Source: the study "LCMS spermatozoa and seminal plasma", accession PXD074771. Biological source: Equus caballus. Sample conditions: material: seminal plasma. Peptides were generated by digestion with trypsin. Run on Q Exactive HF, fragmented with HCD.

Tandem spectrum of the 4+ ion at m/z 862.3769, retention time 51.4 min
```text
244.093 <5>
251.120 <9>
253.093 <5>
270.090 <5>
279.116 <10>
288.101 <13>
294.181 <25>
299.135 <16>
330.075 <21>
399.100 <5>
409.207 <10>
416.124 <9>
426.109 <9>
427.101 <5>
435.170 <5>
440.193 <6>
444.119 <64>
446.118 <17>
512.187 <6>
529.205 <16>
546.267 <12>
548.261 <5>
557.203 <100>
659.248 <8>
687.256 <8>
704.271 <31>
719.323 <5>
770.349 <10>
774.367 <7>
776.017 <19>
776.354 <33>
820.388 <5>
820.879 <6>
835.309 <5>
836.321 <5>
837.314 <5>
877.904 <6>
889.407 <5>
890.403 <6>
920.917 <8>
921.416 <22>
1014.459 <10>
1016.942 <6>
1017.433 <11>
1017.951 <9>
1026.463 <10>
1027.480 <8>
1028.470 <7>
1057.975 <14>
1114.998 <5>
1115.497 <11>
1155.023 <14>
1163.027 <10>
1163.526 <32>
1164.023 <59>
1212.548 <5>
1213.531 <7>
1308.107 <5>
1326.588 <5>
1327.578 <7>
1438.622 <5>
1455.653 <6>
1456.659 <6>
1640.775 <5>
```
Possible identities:
* C[+57.0215]GEN[-17.0265]LFMSSIPNSWSDAIQNWHDEVHDFK: 0.55
Assigned peaks:
```text
244.093 <5> = unassigned
251.120 <9> = unassigned
253.093 <5> = unassigned
270.090 <5> = unassigned
279.116 <10> = unassigned
288.101 <13> = unassigned
294.181 <25> = y2
299.135 <16> = internal PNS
330.075 <21> = unassigned
399.100 <5> = unassigned
409.207 <10> = y3
416.124 <9> = a4
426.109 <9> = b4-H2O
427.101 <5> = unassigned
435.170 <5> = unassigned
440.193 <6> = unassigned
444.119 <64> = b4
446.118 <17> = unassigned
512.187 <6> = unassigned
529.205 <16> = a5
546.267 <12> = y4
548.261 <5> = unassigned
557.203 <100> = b5
659.248 <8> = unassigned
687.256 <8> = unassigned
704.271 <31> = b6
719.323 <5> = unassigned
770.349 <10> = unassigned
774.367 <7> = unassigned
776.017 <19> = unassigned
776.354 <33> = unassigned
820.388 <5> = unassigned
820.879 <6> = unassigned
835.309 <5> = b7
836.321 <5> = unassigned
837.314 <5> = unassigned
877.904 <6> = unassigned
889.407 <5> = y7
890.403 <6> = unassigned
920.917 <8> = y15++
921.416 <22> = unassigned
1014.459 <10> = unassigned
1016.942 <6> = unassigned
1017.433 <11> = unassigned
1017.951 <9> = unassigned
1026.463 <10> = y8
1027.480 <8> = unassigned
1028.470 <7> = unassigned
1057.975 <14> = unassigned
1114.998 <5> = unassigned
1115.497 <11> = unassigned
1155.023 <14> = unassigned
1163.027 <10> = y19++
1163.526 <32> = unassigned
1164.023 <59> = unassigned
1212.548 <5> = y9
1213.531 <7> = unassigned
1308.107 <5> = unassigned
1326.588 <5> = y10
1327.578 <7> = unassigned
1438.622 <5> = unassigned
1455.653 <6> = unassigned
1456.659 <6> = unassigned
1640.775 <5> = unassigned
```